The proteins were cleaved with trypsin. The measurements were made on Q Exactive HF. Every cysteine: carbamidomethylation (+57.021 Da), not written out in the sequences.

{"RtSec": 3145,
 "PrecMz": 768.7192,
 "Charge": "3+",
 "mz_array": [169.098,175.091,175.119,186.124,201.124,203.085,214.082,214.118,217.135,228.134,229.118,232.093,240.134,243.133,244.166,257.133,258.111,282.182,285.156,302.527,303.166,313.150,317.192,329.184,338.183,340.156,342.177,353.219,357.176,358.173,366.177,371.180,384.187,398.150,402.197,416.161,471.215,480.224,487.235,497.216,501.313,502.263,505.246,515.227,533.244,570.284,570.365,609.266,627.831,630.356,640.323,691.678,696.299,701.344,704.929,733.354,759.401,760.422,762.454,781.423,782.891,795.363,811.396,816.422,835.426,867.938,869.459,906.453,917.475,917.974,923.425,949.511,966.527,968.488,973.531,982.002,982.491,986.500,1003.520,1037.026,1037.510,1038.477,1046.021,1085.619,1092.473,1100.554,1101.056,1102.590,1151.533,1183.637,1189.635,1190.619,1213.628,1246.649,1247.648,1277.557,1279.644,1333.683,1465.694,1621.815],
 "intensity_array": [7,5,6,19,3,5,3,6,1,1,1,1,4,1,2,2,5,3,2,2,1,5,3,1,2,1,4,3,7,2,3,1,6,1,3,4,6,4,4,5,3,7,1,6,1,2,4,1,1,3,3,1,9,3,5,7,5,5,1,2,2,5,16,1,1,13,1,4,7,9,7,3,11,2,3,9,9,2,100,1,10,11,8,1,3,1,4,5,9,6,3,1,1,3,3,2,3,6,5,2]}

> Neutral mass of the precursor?
The value is 2303.136 Da, the product of (m/z − 1.00728) and 3.

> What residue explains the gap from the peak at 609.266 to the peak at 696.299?
The gap amounts to 87.033; the matching residue is serine (S) at residue mass 87.032.

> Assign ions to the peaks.
175.119 [y1]; 480.224 [y4]; 609.266 [y5]; 696.299 [y6]; 795.363 [y7]; 923.425 [y8]; 1151.533 [y10]; 1279.644 [y11]; 640.323 [y11(2+)]; 1465.694 [y13]; 733.354 [y13(2+)]; 782.891 [y14(2+)]; 811.396 [y15(2+)]; 867.938 [y16(2+)]; 917.475 [y17(2+)]; 982.002 [y18(2+)]; 1046.021 [y19(2+)]; 214.118 [b2]; 342.177 [b3]; 471.215 [b4]; 570.284 [b5]; 1037.026 [y19-H2O(2+)]; 1037.510 [y19-NH3(2+)]; 186.124 [a2]; 357.176 [internal VQE]; 917.974 [y17(2+) M+1]

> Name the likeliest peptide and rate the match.
NVQEVLGVGEKLDQVSEMSSR, probability 0.99

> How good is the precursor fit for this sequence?
Taking 768.7215 as the calculated m/z, the error equals -3.0 ppm.

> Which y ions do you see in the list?
y1, y4, y5, y6, y7, y8, y10, y11, y13, y14, y15, y16, y17, y18 and y19.

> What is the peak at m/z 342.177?
Ion b3 is the peak at m/z 342.177: the first 3 residues (NVQ), charge 1+.

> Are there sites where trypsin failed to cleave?
1 missed, following K11.